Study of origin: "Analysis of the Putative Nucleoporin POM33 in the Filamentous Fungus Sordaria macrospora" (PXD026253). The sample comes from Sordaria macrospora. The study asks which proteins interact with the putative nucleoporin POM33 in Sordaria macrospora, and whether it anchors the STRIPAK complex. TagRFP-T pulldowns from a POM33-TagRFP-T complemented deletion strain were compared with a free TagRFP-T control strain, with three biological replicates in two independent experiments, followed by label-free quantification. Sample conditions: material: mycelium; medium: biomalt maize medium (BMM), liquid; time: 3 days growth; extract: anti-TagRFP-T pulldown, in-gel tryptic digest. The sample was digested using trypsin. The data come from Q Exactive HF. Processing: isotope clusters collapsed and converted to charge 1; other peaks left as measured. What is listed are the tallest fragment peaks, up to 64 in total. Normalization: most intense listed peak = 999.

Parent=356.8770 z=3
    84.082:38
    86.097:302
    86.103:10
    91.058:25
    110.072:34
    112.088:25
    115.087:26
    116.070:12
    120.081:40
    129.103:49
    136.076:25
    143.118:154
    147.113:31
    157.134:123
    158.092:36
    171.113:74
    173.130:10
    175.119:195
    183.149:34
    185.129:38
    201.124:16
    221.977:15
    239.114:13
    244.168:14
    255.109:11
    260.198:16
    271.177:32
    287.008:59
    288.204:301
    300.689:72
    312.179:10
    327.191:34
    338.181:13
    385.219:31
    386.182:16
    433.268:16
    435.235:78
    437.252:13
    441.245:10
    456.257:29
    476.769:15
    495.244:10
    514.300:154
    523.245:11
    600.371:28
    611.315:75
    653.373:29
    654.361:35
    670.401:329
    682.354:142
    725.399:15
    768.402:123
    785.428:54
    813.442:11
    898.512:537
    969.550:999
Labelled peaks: 175.119 y1 +R, 288.204 y2 +L, 514.300 y4 +PE, 670.401 y5 +R, 785.428 y6 +D, 898.512 y7 +L, 969.550 y8 +A, 171.113 b2 +VA, 158.092 y1-NH3, 271.177 y2-NH3, 653.373 y5-NH3, 327.191 y5-NH3 2+, 768.402 y6-NH3, 441.245 y7-NH3 2+, 476.769 y8-NH3 2+, 143.118 a2, 157.134 int AL-CO, 185.129 int AL, 385.219 int LDR, 456.257 int ALDR, 86.097 imm L/I, 112.088 imm R-NH3
Peptide call: VALDRPELR [confident]
Formula: C46H81N15O14 | Calculated monoisotopic mass: 1067.6087 Da | Precursor error: +0.4 ppm | Precursor neutral mass: 1067.609 Da